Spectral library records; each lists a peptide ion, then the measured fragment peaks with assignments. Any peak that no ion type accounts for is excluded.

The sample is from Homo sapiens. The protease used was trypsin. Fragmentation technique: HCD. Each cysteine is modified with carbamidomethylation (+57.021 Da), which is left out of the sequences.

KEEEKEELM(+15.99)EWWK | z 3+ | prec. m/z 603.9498
    129.102		999 y1-H2O
    130.086		294 y1-NH3
    147.113		377 y1
    159.092		738 W immonium
    240.135		228 b2-H2O
    241.117		76 b2-NH3
    316.166		83 y2-NH3
    333.192		213 y2
    451.706		65 b7^2
    498.221		73 b4-H2O
    516.227		86 b4
    519.267		124 y3
    630.301		73 y4-H2O
    731.349		137 y5-CH4SO
    795.344		109 y5
    1037.468		62 y7
Estimated probability: 99%